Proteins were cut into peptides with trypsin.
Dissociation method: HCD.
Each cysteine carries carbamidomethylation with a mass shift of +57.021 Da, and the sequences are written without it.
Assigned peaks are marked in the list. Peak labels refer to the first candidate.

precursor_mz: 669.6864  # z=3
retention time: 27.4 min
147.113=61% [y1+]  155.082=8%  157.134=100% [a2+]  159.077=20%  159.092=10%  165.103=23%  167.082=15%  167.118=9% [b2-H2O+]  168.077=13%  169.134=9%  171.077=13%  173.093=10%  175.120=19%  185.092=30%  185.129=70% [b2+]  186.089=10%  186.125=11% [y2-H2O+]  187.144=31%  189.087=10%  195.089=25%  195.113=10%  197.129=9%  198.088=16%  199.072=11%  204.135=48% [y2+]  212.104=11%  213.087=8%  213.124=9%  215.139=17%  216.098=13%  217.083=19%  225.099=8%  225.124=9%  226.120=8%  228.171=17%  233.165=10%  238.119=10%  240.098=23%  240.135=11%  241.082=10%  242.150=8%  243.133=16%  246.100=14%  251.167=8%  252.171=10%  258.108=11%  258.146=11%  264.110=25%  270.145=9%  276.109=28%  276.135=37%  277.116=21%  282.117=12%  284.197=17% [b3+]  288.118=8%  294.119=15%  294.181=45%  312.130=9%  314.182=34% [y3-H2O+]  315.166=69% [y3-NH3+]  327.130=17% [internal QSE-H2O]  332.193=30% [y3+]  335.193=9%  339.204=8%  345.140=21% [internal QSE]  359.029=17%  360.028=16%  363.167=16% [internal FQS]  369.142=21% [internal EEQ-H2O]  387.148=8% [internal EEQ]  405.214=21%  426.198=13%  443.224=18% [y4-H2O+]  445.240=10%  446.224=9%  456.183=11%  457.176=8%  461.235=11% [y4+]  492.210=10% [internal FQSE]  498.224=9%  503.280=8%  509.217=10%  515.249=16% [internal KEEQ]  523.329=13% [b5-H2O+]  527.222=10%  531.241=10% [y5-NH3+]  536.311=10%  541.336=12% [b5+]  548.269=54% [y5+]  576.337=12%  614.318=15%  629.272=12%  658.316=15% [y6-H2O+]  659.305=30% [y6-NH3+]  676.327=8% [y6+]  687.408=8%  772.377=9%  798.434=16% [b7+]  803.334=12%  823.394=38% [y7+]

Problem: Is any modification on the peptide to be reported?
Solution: No, nothing to report.

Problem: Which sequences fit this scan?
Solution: ALVKEEQATTIFQSEQGK (0.99)

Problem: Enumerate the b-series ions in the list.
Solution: b2, b3, b5 and b7.

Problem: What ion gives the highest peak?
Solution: The signal at m/z 157.134 corresponds to a2+, namely the first 2 residues (AL), charge 1+, minus CO.